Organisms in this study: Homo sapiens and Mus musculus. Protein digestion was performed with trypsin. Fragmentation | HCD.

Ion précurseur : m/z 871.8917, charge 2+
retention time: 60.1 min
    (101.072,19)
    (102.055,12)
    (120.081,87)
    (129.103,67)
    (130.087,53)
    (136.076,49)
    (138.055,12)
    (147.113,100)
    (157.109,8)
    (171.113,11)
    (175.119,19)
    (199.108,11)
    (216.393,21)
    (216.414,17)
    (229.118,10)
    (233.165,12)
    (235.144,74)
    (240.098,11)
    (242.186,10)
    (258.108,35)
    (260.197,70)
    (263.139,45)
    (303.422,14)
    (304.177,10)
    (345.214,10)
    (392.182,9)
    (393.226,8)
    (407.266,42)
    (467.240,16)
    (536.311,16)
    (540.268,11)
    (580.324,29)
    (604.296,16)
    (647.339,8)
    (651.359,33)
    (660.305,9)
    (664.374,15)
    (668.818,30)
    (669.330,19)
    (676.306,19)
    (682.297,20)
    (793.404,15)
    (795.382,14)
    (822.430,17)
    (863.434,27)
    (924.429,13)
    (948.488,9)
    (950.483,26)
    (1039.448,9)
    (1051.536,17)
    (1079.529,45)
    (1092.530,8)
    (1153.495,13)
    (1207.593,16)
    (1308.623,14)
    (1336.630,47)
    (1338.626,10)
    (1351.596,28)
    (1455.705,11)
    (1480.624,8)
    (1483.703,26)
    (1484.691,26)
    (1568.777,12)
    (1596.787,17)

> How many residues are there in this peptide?
Residue count: 14.

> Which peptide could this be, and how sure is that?
YVEPTNDEIC[Carbamidomethyl]EAFR
Confidence in the match: 99%

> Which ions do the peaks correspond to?
102.055 (immonium E), 120.081 (immonium F), 136.076 (immonium Y), 157.109 (y1-H2O), 175.119 (y1), 235.144 (a2), 263.139 (b2), 304.177 (y2-H2O), 392.182 (b3), 393.226 (y3), 676.306 (y11²⁺), 682.297 (y5), 795.382 (y6), 924.429 (y7), 1039.448 (y8), 1153.495 (y9), 1351.596 (y11)